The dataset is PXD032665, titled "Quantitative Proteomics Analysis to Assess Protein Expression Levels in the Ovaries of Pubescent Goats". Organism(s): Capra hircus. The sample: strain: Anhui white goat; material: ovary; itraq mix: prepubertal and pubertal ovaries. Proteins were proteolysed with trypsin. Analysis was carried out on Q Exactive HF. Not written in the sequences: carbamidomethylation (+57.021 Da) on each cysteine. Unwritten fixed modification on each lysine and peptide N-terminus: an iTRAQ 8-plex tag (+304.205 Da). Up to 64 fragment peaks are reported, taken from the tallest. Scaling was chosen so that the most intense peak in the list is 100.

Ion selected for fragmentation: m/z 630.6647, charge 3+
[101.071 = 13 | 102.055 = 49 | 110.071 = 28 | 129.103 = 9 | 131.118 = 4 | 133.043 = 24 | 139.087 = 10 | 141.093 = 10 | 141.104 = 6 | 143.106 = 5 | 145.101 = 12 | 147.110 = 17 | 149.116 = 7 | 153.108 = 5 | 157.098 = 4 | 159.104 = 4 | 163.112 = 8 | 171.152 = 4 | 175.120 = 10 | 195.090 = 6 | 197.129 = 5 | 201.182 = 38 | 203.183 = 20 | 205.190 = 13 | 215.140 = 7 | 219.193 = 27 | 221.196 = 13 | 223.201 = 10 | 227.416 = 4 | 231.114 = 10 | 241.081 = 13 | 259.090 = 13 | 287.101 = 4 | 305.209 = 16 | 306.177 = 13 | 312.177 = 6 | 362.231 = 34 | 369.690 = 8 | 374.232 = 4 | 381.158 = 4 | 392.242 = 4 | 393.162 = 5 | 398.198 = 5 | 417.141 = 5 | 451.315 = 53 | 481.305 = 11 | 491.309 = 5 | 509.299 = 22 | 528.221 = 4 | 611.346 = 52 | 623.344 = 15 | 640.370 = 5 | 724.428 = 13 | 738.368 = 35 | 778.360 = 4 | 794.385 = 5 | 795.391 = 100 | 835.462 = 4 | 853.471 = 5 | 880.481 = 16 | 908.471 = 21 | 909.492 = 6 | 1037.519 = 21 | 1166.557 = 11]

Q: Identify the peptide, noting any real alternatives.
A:
- GFNDGLEELCK, 99%

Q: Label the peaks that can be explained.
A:
mz,ion
102.055,imm. E
133.043,imm. C(cam)
241.081,int EE-H2O
259.090,int EE
305.209,intact tag
306.177,y2^2+
362.231,b1
451.315,y1
481.305,a2
509.299,b2
611.346,y2
623.344,b3
724.428,y3
738.368,b4
778.360,b5-NH3
795.391,b5
835.462,y4-H2O
853.471,y4
880.481,a6
908.471,b6
1037.519,b7
1166.557,b8

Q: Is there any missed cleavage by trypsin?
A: The peptide contains none.

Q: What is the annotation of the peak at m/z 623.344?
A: m/z 623.344 is b3: the first 3 residues (GFN), charge 1+.